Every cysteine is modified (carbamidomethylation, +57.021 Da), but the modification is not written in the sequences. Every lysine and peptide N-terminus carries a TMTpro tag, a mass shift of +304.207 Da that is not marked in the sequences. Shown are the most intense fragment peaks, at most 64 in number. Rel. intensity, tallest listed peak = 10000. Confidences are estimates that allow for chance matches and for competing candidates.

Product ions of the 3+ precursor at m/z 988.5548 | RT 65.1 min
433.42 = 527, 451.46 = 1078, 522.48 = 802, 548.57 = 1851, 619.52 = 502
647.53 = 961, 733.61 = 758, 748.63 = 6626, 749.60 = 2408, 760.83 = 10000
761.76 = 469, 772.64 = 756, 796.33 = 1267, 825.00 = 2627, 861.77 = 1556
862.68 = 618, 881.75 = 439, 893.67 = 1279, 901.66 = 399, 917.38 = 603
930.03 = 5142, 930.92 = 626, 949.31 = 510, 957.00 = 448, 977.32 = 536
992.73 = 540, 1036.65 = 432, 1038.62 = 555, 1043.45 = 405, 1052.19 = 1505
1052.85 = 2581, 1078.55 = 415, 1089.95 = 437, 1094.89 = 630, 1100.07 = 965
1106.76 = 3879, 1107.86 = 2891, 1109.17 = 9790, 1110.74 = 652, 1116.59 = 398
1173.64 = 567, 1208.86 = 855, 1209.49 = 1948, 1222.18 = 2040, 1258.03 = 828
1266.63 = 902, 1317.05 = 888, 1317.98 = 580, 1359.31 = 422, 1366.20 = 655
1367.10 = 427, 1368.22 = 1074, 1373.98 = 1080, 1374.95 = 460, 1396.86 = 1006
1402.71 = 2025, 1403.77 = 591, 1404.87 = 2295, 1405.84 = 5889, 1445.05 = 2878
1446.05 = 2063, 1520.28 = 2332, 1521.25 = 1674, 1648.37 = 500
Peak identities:
451.46 y1
522.48 y2
748.63 y4
861.77 y5
647.53 y6++
1520.28 y8
760.83 y8++
796.33 y9++
1648.37 y10
825.00 y10++
930.03 y12++
1116.59 y15++
1173.64 y16++
1208.86 y17++
1266.63 y18++
433.42 b1
548.57 b2
619.52 b3
733.61 b4
893.67 b5
992.73 b6
1106.76 b7
1317.05 b9
1373.98 b10
1445.05 b11
1052.19 b14++
1043.45 b14-H2O++
1100.07 b15-H2O++
749.60 y4 isotope
862.68 y5 isotope
1107.86 b7 isotope
1317.98 b9 isotope
1374.95 b10 isotope
1446.05 b11 isotope
1521.25 y8 isotope
Peptide matches:
1. QDANCVNPLGAPEKLPEAK - 0.99
Calculated mass: 2962.6368 Da | Mass error: +2.0 ppm | Matched intensity: 62% | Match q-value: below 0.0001 | From protein: Receptor-type tyrosine-protein phosphatase C (PTPRC, P08575) | Residues: 1257-1275 | Organism: Homo sapiens

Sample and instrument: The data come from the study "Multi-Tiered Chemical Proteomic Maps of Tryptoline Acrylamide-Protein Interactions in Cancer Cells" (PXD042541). Species: Homo sapiens. Sample details: strain: Ramos; material: cells. Digestion: trypsin. Fragmentation used: CID. Expect fragment mass errors of up to 0.5 m/z.